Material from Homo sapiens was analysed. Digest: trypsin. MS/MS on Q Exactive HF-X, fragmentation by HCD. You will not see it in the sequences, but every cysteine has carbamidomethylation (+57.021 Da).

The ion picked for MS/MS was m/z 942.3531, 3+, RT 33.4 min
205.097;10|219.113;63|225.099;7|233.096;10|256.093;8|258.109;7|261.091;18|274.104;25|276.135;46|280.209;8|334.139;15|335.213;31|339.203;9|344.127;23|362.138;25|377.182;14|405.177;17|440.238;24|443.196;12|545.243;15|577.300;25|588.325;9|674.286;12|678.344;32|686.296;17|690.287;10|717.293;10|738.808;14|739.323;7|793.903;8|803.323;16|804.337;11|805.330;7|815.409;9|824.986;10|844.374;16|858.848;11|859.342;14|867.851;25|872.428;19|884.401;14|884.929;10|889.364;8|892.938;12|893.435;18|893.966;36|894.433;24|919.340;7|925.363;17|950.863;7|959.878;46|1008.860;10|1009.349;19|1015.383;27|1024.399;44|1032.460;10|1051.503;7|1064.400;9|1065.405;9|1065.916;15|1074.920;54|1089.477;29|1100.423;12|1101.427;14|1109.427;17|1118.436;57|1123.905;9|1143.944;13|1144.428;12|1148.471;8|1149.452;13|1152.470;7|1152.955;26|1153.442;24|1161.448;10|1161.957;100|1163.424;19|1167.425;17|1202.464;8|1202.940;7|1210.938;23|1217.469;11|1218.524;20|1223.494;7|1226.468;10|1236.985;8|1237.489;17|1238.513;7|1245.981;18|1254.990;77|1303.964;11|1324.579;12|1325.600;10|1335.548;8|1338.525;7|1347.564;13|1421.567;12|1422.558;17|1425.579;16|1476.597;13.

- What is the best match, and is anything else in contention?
  1) AFGESSTES[+79.9663]DEEEEEGCGHTHCVR[+6.0201]: very high

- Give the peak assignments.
  205.10 = int FG; 219.11 = b2; 256.09 = int GES-18; 274.10 = int GES; 276.14 = b3; 280.21 = y2; 334.14 = int FGE; 377.18 = a4; 405.18 = b4; 440.24 = y3; 545.24 = y9^2; 577.30 = y4; 674.29 = y11^2; 678.34 = y5; 738.81 = y12^2; 803.32 = y13^2; 815.41 = y6; 858.85 = y14-18^2; 859.34 = y14-17^2; 867.85 = y14^2; 872.43 = y7; 925.36 = y15^2; 959.88 = y16-98^2; 1008.86 = y16^2; 1024.40 = y17-98^2; 1032.46 = y8; 1074.92 = y18-98^2; 1089.48 = y9; 1118.44 = y19-98^2; 1123.91 = y18^2; 1144.43 = b21-98^2; 1161.96 = y20-98^2; 1167.43 = y19^2; 1210.94 = y20^2; 1218.52 = y10; 1226.47 = y21-98^2; 1254.99 = y22-98^2; 1303.96 = y22^2; 1347.56 = y11; 1476.60 = y12

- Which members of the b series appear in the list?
  b2, b3 and b4.